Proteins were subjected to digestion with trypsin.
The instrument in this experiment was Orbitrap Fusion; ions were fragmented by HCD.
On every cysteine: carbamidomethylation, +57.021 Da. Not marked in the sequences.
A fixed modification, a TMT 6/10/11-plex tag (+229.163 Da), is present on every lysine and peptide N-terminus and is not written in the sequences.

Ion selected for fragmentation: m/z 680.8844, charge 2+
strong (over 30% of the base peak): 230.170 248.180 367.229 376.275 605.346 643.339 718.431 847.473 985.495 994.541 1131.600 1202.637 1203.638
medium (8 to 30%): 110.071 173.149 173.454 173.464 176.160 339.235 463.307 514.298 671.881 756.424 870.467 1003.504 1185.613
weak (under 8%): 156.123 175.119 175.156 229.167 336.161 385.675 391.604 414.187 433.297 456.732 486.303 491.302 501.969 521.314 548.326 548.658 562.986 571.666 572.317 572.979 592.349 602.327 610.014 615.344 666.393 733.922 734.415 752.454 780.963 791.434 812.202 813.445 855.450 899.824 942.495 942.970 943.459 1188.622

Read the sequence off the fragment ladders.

The uncharged mass of the precursor at m/z 680.8844 (2+) is 1359.754 Da.

With water plus a proton (19.018) as the starting point, the y ladder from the C-terminus reads:
y1 376.275: +357.257 = K(+229.16)
y2 491.302: +115.027 = D
y3 548.326: +57.024 = G
y4 605.346: +57.020 = G
y5 718.431: +113.085 = L/I
y6 847.473: +129.042 = E
y7 994.541: +147.068 = F
Final y -> MH+: 366.22 = H with the terminal +229.16

b-ion series, N-terminus onward, starting at 1.007 (a proton):
b1 367.229: +366.222 = H with the terminal +229.16
b2 514.298: +147.069 = F
b3 643.339: +129.041 = E
b4 756.424: +113.085 = L/I
b5 813.445: +57.021 = G
b6 870.467: +57.022 = G
b7 985.495: +115.028 = D
Taking water and the last b ion from MH+ leaves 357.26 = K(+229.16)

Assigned peptide HFELGGDK, theoretical mass 1359.755 Da. Caveat: nothing in these steps tells L from I.

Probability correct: 0.99
Fragment ions: imm(H) at 110.071; tag ion at 230.170; a1 at 339.235; b1 at 367.229; y1 at 376.275; a2 at 486.303; y2 at 491.302; b2 at 514.298; y3 at 548.326; y4 at 605.346; a3 at 615.344; b3 at 643.339; precursor-18(2+) at 671.881; y5 at 718.431; b4 at 756.424; b5 at 813.445; y6 at 847.473; b6 at 870.467; b7 at 985.495; y7 at 994.541